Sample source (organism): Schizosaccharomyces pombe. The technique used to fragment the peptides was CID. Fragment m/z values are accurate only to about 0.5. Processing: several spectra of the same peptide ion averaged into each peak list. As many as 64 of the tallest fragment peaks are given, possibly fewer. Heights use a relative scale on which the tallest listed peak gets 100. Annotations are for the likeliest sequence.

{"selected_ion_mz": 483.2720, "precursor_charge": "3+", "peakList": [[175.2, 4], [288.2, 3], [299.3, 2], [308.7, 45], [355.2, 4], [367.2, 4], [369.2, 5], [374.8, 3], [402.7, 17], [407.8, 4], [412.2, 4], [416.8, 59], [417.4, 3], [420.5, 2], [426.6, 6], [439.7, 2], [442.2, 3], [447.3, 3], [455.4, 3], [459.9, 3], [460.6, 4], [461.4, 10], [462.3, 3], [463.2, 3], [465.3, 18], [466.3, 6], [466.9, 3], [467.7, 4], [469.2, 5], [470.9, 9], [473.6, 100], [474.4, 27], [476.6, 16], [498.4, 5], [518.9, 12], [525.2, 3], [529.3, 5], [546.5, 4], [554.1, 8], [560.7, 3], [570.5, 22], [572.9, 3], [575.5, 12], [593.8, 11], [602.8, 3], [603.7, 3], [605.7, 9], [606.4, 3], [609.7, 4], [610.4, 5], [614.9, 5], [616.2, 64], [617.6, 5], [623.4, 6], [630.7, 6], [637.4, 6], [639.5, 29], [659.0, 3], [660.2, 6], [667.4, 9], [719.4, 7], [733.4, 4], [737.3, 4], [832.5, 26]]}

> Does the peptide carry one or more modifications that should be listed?
None.

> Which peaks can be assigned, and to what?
{"616.2": "y(6)", "308.7": "y(6)++", "469.2": "y(9)++ +HIA", "518.9": "y(10)++ +V", "575.5": "y(11)++ +L", "639.5": "y(12)++ +Q", "412.2": "b(4)", "832.5": "b(8)", "416.8": "b(8)++", "465.3": "b(9)++ +P", "593.8": "b(12)++ +GAE"}

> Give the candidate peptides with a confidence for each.
1) GIQLVHIAPGAESR (prob. 99%)

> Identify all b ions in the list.
b4, b8, b9 and b12.

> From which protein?
BTB/POZ domain-containing protein 2 (btb2, O74778), residues 261 to 274.